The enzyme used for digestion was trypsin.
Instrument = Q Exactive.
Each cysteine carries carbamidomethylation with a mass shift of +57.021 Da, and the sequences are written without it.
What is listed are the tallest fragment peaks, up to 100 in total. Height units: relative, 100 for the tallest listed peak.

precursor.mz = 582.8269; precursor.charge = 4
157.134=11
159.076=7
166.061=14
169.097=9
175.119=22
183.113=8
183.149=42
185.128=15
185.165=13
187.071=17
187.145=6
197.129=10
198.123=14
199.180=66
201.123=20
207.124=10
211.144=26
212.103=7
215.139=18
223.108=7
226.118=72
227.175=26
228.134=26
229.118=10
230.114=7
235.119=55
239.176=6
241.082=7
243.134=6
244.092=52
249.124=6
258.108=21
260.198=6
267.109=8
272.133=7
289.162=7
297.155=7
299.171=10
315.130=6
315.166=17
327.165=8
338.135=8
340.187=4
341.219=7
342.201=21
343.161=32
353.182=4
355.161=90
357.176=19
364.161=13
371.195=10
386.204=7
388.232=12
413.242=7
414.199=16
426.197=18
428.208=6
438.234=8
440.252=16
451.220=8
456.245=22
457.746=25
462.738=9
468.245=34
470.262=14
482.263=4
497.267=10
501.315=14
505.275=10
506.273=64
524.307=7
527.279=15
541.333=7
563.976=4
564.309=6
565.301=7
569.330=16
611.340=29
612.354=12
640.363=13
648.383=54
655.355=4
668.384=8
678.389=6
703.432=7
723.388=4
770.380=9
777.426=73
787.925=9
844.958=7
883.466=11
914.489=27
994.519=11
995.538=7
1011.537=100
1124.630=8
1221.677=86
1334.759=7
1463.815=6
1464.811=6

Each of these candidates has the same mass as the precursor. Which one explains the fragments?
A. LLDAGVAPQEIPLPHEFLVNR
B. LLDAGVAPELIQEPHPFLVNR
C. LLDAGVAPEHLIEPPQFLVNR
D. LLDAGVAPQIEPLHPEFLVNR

A, i.e. LLDAGVAPQEIPLPHEFLVNR.

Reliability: firm, 99%
Annotated peaks: 1011.537 [y8]; 355.161 [internal PQE]; 1221.677 [y10]; 777.426 [y6]; 226.118 [internal PQ]; 199.180 [a2]; 506.273 [y8++]; 235.119 [internal PH]; 648.383 [y5]; 244.092 [internal DAG]; 183.149 [internal IP-CO]; 468.245 [internal PQEI]; 343.161 [internal DAGV]; 611.340 [y10++]; 914.489 [y7]; 228.134 [internal AGV]; 227.175 [b2]; 211.144 [internal IP]; 457.746 [y7++]; 175.119 [y1]; 258.108 [internal QE]; 342.201 [b3]; 201.123 [internal LD-CO]; 357.176 [internal LDAG]; 426.197 [internal APQE]; 215.139 [internal EI-CO]; 187.071 [internal DA]; 569.330 [b6]; 501.315 [y4]; 198.123 [internal PQ-CO]; 470.262 [b5]; 640.363 [b7]; 364.161 [internal PHE]; 388.232 [y3]; 994.519 [b10]; 229.118 [internal LD]; 207.124 [internal PH-CO]; 299.171 [internal AGVA]; 371.195 [internal QEI]; 497.267 [y8-H2O++]; 169.097 [internal AP]; 787.925 [y13-NH3++]; 267.109 [internal HE]; 1124.630 [y9]; 230.114 [internal QE-CO]; 565.301 [internal PQEIP]; 289.162 [y2]; 541.333 [a6]; 297.155 [internal APQ]; 1334.759 [y11]; 272.133 [y2-NH3]; 844.958 [y14++]; 159.076 [internal DA-CO]; 413.242 [b4]; 243.134 [internal EI]; 1464.811 [y12 iso1]; 1463.815 [y12]; 340.187 [internal EIP]; 353.182 [internal QEI-H2O]; 723.388 [internal PHEFLV]